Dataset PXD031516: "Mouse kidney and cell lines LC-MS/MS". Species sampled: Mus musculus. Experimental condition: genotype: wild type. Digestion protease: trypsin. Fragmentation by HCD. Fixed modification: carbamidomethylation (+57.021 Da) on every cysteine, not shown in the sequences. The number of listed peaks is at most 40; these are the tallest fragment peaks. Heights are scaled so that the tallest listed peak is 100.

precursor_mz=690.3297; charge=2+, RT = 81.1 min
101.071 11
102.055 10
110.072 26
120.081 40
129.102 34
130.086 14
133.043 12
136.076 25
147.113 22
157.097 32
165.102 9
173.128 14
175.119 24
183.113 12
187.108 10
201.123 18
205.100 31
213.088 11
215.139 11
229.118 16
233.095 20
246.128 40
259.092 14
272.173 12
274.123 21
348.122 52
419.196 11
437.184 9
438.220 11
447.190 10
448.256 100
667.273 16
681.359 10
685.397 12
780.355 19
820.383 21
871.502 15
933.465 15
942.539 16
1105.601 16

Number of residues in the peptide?
13 residues in total.

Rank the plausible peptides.
TMDVIAEGDPGFK
Confidence in the match: 0.99

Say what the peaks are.
448.256 (y4), 348.122 (b3), 120.081 (imm(F)), 129.102 (y1-H2O), 205.100 (a2), 147.113 (y1), 820.383 (y8), 233.095 (b2), 933.465 (y9), 130.086 (y1-NH3), 419.196 (a4), 102.055 (imm(E)), 447.190 (b4)

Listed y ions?
y1, y4, y8 and y9.

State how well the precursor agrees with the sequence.
theoretical_mz=690.3292; error=+0.7 ppm.

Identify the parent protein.
Protein FAM114A2 (Fam114a2, Q8VE88), residues 180 to 192.

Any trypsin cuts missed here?
No, none.